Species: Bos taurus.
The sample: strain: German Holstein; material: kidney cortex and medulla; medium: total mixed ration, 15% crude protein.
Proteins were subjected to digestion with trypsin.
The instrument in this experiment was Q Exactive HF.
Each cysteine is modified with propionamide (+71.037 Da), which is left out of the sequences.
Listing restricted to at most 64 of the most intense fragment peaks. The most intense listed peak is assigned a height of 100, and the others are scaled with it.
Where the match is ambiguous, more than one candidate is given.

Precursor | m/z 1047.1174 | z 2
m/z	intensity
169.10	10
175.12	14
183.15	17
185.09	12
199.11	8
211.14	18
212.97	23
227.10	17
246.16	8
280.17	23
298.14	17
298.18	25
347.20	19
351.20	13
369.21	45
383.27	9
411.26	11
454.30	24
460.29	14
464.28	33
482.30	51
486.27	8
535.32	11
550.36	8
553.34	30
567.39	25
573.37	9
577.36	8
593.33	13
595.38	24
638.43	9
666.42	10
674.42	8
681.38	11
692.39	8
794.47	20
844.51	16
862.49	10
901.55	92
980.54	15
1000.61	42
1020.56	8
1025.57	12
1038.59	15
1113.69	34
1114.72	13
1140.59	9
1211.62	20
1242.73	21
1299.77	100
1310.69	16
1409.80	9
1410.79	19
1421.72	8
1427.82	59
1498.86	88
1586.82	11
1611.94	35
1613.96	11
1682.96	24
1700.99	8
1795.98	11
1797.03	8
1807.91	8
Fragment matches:
175.12  y1
246.16  y2
347.20  y3
460.29  y4
573.37  y5
674.42  y6
844.51  y8
901.55  y9
1000.61  y10
1113.69  y11
1242.73  y12
1299.77  y13
1427.82  y14
1498.86  y15
1611.94  y16
1682.96  y17
211.14  b2
298.18  b3
411.26  b4
482.30  b5
595.38  b6
666.42  b7
794.47  b8
980.54  b10
1409.80  y14-H2O
1410.79  y14-NH3
280.17  b3-H2O
464.28  b5-H2O
577.36  b6-H2O
183.15  a2
383.27  a4
454.30  a5
567.39  a6
638.43  a7
1038.59  parent-NH3++
185.09  internal PS
369.21  internal PSLA
553.34  internal PSLALA
Plausible peptides: {"LPSLALAQGELVGGLTLLTAR": "high"}
Modifications: none
Theoretical neutral mass: 2092.2256 Da
Explained intensity: 78%
Bonds covered: 18 of 20
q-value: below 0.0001
Protein: Large ribosomal subunit protein uL10m (MRPL10, Q3MHY7)
Species: Bos taurus
Neutral mass: 2092.220 Da
Stretches of unproven order: L1-P2, G14-L15